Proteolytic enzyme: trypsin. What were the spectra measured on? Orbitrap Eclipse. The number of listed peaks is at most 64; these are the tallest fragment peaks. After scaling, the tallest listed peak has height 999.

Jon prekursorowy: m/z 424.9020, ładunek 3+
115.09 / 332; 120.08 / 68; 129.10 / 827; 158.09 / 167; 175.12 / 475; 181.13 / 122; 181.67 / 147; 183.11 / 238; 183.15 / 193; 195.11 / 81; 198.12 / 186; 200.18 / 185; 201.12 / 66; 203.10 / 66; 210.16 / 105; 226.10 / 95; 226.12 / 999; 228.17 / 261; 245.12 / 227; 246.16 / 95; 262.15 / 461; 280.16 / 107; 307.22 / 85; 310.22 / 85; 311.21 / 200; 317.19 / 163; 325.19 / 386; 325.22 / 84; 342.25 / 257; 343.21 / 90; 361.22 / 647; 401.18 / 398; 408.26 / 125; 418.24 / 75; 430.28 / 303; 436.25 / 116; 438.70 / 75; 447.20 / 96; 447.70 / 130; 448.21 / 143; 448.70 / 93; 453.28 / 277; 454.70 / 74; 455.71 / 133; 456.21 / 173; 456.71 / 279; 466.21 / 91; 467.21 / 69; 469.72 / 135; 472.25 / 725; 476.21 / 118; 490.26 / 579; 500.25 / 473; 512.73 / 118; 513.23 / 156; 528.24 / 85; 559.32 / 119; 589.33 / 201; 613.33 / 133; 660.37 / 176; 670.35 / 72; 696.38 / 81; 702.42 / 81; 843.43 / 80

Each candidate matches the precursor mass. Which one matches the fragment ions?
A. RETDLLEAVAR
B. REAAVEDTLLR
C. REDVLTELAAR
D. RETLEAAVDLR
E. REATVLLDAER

Pick C, REDVLTELAAR. Matching the b and y ions to the spectrum gives 2 for A, 1 for B, 11 for C, 1 for D and 1 for E.

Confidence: 0.99
Peak assignments:
175.12 → y(1)
246.16 → y(2)
317.19 → y(3)
430.28 → y(4)
559.32 → y(5)
280.16 → y(5)^2+
660.37 → y(6)
401.18 → b(3)
500.25 → b(4)
613.33 → b(5)
843.43 → b(7)
158.09 → y(1)-NH3
696.38 → b(6)-H2O
472.25 → a(4)